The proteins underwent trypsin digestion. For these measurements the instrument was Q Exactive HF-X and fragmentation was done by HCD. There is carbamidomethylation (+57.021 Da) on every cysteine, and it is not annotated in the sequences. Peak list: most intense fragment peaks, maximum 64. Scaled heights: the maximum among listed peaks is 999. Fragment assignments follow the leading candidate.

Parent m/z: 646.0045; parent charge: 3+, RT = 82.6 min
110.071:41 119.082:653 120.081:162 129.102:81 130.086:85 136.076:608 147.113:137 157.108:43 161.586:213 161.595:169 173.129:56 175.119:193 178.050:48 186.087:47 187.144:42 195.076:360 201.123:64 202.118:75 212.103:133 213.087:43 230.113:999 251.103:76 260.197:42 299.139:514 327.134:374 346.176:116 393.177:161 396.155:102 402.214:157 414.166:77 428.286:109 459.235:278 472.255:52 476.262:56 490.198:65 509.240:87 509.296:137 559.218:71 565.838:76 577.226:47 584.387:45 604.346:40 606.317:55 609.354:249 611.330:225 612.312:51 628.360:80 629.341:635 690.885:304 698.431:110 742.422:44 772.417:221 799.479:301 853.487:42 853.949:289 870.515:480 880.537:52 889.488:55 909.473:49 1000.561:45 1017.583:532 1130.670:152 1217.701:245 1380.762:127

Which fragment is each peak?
{"147.11": "y1+", "260.20": "y2+", "428.29": "y4+", "584.39": "y5+", "698.43": "y6+", "799.48": "y7+", "870.52": "y8+", "1017.58": "y9+", "509.30": "y9++", "1130.67": "y10+", "565.84": "y10++", "1217.70": "y11+", "609.35": "y11++", "1380.76": "y12+", "690.89": "y12++", "772.42": "y13++", "853.95": "y14++", "230.11": "b2+", "393.18": "b3+", "129.10": "y1-H2O+", "130.09": "y1-NH3+", "853.49": "y8-NH3+", "1000.56": "y9-NH3+", "909.47": "y15-NH3++", "212.10": "b2-H2O+", "213.09": "b2-NH3+", "202.12": "a2+", "173.13": "internal SL-CO", "201.12": "internal SL", "251.10": "internal YS", "299.14": "internal YY-CO", "327.13": "internal YY", "396.16": "internal YYS-H2O", "414.17": "internal YYS", "490.20": "internal YYY", "577.23": "internal YYYS", "120.08": "immonium F", "136.08": "immonium Y"}

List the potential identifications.
- TQYYYSLFATNRPALK | confident, 99%

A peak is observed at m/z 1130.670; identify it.
The ion at m/z 1130.670 is y10+, corresponding to the last 10 residues (LFATNRPALK), charge 1+.